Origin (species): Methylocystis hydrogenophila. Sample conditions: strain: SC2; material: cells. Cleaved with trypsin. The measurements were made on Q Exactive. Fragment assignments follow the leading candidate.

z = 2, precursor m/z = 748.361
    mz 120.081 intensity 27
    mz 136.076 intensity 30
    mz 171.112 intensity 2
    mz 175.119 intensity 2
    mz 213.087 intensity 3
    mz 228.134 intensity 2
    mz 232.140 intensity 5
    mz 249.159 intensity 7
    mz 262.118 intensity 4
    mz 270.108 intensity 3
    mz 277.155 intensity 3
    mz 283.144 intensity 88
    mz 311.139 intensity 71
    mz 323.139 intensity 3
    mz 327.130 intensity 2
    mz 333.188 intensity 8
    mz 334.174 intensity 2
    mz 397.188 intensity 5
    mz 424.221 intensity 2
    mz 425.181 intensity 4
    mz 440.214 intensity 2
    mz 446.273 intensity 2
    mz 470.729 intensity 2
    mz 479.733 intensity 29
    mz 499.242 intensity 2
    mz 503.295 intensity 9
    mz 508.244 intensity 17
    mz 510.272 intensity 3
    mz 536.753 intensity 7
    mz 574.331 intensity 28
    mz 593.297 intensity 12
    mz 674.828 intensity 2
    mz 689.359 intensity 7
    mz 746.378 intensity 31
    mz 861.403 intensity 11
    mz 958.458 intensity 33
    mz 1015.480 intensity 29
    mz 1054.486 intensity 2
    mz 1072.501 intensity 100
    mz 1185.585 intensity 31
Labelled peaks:
imm F: 120.081
imm Y: 136.076
int IG: 171.112
y1: 175.119
int PD: 213.087
int IGG: 228.134
y2: 232.140
int YI-CO: 249.159
int GPD: 270.108
int YI: 277.155
a2: 283.144
b2: 311.139
int GGPD: 327.130
y3: 333.188
int YIG: 334.174
b3: 424.221
y4: 446.273
y10-H2O++: 470.729
y10++: 479.733
y11-H2O++: 499.242
y5: 503.295
y11++: 508.244
y12++: 536.753
y6: 574.331
y13++: 593.297
y14++: 674.828
y7: 689.359
y8: 746.378
y9: 861.403
y10: 958.458
y11: 1015.480
y12-H2O: 1054.486
y12: 1072.501
y13: 1185.585
Interpretation: FYIGGPDGDAGLTGR
Confidence in the match: very high
PTMs: none; Monoisotopic mass: 1494.7103 Da; Residues whose order the peaks leave open: none